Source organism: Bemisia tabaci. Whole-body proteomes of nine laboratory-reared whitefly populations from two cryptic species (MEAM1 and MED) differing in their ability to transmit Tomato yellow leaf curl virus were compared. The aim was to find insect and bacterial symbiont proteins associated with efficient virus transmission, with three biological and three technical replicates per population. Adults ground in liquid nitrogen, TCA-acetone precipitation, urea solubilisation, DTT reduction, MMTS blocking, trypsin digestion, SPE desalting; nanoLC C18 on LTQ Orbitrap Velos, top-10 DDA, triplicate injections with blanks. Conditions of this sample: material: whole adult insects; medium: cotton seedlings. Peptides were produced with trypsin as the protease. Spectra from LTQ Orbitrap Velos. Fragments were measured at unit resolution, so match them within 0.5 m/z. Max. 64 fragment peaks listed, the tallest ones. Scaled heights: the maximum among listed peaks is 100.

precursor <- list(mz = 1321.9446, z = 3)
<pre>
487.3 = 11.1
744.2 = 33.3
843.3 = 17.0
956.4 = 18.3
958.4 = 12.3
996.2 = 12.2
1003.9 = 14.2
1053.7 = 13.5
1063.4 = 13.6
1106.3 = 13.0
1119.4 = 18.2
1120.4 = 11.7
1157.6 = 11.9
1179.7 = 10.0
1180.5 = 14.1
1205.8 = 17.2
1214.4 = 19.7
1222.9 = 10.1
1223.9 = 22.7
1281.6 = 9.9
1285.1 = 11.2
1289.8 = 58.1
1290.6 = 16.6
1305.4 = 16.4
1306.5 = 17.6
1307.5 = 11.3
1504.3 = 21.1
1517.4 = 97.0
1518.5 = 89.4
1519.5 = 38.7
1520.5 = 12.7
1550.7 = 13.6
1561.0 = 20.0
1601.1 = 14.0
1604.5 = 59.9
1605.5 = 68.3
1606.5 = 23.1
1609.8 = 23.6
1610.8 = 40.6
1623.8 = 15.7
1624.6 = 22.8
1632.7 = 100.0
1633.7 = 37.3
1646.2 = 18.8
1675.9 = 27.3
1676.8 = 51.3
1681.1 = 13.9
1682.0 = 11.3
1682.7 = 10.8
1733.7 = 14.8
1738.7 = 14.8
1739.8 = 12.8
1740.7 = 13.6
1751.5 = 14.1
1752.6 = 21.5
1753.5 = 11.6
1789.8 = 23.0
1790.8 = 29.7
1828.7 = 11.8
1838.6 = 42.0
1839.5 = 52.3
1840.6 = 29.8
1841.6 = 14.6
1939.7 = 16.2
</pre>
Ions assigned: 744.2: y6 | 843.3: y7 | 956.4: y8 | 1063.4: b21++ | 1119.4: y9 | 1120.4: y9 isotope | 1180.5: b23++ | 1305.4: y11 | 1517.4: y13 | 1518.5: y13 isotope | 1561.0: b30++ | 1604.5: y14 | 1605.5: y14 isotope | 1610.8: b31++ | 1632.7: y30++ | 1646.2: b32++ | 1676.8: y31++ | 1733.7: y32++ or y15-H2O | 1751.5: y15 | 1790.8: y33++ | 1838.6: y16 | 1839.5: y34++
Proposed sequence: LDGVNLSPVTEC[+47.9847]SHLGAITAVSFSPDGEYLVAADC[+45.9877]YR, probability 70%
Precursor neutral mass: 3962.812 Da